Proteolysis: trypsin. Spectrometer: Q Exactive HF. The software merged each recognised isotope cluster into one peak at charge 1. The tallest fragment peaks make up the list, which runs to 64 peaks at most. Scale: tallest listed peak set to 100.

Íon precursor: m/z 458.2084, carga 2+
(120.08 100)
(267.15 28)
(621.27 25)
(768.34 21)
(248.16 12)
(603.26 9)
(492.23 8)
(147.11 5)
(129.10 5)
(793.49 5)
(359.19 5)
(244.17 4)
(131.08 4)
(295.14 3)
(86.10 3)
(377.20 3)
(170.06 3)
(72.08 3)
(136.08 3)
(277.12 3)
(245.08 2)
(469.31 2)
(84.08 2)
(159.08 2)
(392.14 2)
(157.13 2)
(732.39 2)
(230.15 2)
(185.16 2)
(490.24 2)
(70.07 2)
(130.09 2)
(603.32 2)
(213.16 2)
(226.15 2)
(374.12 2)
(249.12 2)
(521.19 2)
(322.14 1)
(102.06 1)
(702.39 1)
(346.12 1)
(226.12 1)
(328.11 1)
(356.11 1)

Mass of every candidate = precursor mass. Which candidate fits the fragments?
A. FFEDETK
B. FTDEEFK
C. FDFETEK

The answer is A.

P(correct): 0.99
Ions assigned: y1 (147.11), y2 (248.16), y3 (377.20), y4 (492.23), y5 (621.27), y6 (768.34), b2 (295.14), y1-H2O (129.10), y1-NH3 (130.09), y2-H2O (230.15), y3-H2O (359.19), y5-H2O (603.26), a2 (267.15), internal ED (245.08), internal FE-CO (249.12), internal FE (277.12), internal DET-H2O (328.11), internal DET (346.12), internal EDE-H2O (356.11), internal EDE (374.12), internal FED (392.14), internal FEDE (521.19), K-NH3 immonium (84.08), E immonium (102.06), F immonium (120.08)